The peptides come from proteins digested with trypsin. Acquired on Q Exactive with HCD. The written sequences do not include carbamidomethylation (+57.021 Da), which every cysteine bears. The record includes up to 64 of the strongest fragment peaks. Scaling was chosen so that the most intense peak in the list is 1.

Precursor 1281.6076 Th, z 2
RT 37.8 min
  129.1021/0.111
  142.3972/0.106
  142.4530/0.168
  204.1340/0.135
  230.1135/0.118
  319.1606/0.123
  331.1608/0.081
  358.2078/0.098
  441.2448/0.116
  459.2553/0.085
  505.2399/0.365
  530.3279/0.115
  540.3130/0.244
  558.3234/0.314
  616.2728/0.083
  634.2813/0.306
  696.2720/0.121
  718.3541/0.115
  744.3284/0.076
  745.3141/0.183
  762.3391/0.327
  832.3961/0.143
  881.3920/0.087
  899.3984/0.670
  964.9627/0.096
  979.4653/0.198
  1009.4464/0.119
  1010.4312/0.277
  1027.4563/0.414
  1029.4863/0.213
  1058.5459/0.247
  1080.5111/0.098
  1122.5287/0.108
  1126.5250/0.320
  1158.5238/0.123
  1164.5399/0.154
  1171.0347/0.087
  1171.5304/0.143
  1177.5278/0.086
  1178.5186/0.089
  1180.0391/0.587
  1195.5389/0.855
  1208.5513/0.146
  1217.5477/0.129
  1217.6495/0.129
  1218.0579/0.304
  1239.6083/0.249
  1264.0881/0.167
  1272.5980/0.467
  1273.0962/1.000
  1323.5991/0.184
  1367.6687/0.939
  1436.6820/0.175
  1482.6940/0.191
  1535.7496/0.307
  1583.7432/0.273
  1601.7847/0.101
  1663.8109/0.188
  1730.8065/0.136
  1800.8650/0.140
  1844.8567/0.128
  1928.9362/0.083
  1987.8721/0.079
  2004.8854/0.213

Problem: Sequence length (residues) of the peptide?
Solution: Residue count: 22.

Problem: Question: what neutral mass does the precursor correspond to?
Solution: Evaluating 2 × (m/z − 1.00728) gives 2561.201 Da.

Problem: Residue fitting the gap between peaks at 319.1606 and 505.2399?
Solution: The observed gap, 186.0793, agrees with the residue mass of tryptophan (W), 186.0793.

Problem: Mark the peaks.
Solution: 204.1340 is y2+ +GK, 319.1606 is y3+ +D, 505.2399 is y4+ +W, 634.2813 is y5+ +E, 762.3391 is y6+ +Q, 899.3984 is y7+ +H, 1027.4563 is y8+ +Q, 1126.5250 is y9+ +V, 1239.6083 is y10+ +L, 1367.6687 is y12+ +GA, 1482.6940 is y13+ +D, 1583.7432 is y14+ +T, 1730.8065 is y15+ +F, 1844.8567 is y16+ +N, 2004.8854 is y17+ +C, 1217.5477 is y21++, 358.2078 is b3+ +KTQ, 459.2553 is b4+ +T, 558.3234 is b5+ +V, 718.3541 is b6+ +C, 832.3961 is b7+ +N, 979.4653 is b8+ +F, 1080.5111 is b9+ +T, 1195.5389 is b10+ +D, 1323.5991 is b12+ +GA, 1436.6820 is b13+ +L, 1535.7496 is b14+ +V, 1663.8109 is b15+ +Q, 1800.8650 is b16+ +H, 1928.9362 is b17+ +Q, 964.9627 is b17++, 1029.4863 is b18++ +E, 1122.5287 is b19++ +W, 1180.0391 is b20++ +D, 1208.5513 is b21++ +G, 129.1021 is y1-H2O+, 616.2728 is y5-H2O+, 744.3284 is y6-H2O+, 745.3141 is y6-NH3+, 881.3920 is y7-H2O+, 1009.4464 is y8-H2O+, 1010.4312 is y8-NH3+, 1987.8721 is y17-NH3+, 1158.5238 is y20-NH3++, 441.2448 is b4-H2O+, 540.3130 is b5-H2O+, 1177.5278 is b10-H2O+, 1178.5186 is b10-NH3+, 1171.0347 is b20-H2O++, 1171.5304 is b20-NH3++, 530.3279 is a5+, 1272.5980 is precursor-H2O++, 1273.0962 is precursor-NH3++, 230.1135 is internal-TQ, 331.1608 is internal-TQT, 1218.0579 is y21++ 13C

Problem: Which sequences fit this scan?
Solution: KTQTVCNFTDGALVQHQEWDGK
Confidence in the match: 99%

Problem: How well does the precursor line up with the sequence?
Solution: The error is +1.5 ppm, given a calculated m/z of 1281.6057.